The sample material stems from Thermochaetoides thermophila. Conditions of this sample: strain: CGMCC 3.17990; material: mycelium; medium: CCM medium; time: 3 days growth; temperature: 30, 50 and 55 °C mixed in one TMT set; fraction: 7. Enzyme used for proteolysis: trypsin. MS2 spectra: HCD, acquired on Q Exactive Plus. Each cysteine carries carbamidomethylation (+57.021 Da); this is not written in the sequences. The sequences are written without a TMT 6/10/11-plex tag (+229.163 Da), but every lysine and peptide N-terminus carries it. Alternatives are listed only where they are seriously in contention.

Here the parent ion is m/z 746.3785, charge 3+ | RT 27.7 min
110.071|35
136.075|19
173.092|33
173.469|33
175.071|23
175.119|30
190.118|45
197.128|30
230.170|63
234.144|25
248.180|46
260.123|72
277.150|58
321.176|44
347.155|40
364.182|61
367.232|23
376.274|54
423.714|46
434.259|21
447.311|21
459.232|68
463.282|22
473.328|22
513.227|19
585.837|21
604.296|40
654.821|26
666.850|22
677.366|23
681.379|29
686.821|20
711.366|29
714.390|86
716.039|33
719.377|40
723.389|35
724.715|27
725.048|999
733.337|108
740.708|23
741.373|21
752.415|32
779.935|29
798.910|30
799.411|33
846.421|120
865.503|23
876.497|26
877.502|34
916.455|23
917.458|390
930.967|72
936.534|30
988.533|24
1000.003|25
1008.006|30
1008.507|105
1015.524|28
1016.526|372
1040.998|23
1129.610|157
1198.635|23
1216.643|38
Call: M[+15.9949]GFNDQEIVALAGAHALGR with a sodium ion in place of a proton (+21.982 Da) (unlocalised)
Conf.: 40%
Assigned peaks:
110.071 → Imm-H
175.119 → y1
230.170 → tag ion
681.379 → y7
714.390 → y14^2+
725.048 → parent-CH4SO^3+
740.708 → parent-NH3^3+
752.415 → y8
865.503 → y9
930.967 → y18^2+
936.534 → y10